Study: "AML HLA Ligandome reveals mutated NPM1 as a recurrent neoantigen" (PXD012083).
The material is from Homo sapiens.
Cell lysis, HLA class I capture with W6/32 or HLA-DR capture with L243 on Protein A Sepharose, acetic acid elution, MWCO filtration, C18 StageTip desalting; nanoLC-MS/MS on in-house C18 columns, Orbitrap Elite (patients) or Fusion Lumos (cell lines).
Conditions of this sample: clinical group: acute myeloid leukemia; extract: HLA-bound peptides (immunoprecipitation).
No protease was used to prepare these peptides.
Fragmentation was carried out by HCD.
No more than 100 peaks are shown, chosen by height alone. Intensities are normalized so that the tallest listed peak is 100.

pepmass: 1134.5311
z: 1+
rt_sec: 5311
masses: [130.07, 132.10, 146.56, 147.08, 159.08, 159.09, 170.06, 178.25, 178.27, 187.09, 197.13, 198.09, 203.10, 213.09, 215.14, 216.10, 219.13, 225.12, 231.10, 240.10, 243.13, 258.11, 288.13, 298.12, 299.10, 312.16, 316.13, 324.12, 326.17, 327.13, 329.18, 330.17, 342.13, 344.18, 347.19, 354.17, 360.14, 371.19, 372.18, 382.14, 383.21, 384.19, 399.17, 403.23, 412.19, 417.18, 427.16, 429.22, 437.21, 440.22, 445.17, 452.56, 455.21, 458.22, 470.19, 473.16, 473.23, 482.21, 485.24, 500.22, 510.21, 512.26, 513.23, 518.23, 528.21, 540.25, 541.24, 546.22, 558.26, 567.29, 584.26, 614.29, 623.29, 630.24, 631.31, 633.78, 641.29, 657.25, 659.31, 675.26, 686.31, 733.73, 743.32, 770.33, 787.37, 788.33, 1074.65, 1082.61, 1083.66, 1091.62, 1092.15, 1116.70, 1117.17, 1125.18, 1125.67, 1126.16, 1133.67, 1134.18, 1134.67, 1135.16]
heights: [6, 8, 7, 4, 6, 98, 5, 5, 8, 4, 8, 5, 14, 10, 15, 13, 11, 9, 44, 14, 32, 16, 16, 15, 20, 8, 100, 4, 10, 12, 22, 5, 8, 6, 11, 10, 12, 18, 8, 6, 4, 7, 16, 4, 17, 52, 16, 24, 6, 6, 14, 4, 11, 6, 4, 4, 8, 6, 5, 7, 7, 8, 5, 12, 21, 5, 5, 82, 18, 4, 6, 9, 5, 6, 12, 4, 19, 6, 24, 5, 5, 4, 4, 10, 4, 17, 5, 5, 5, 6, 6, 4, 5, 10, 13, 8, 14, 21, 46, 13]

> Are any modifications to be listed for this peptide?
No, none.

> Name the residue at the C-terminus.
Residue: leucine or isoleucine (L/I).

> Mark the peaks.
132.10 -> y1 +L, 219.13 -> y2 +S, 347.19 -> y3 +Q, 231.10 -> b2 +TE, 417.18 -> b3 +W, 546.22 -> b4 +E, 659.31 -> b5 +L, 329.18 -> y3-H2O, 458.22 -> y4-H2O, 528.21 -> b4-H2O, 641.29 -> b5-H2O, 770.33 -> b6-H2O, 203.10 -> a2, 518.23 -> a4, 631.31 -> a5, 354.17 -> int(ELE-H2O), 371.19 -> int(LEQ), 372.18 -> int(ELE), 427.16 -> int(EWE-H2O), 429.22 -> int(WEL), 445.17 -> int(EWE), 558.26 -> int(EWEL), 159.09 -> immonium W

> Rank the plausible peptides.
TEWELEQSL
Confidence: confident
Next best: none

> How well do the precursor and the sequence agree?
The calculated value is m/z 1134.5313, and the resulting error is -0.2 ppm.

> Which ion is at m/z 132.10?
Ion y1 is the peak at m/z 132.10: the last residue (L), charge 1+.

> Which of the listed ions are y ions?
y1, y2 and y3.

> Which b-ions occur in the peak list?
b2, b3, b4 and b5.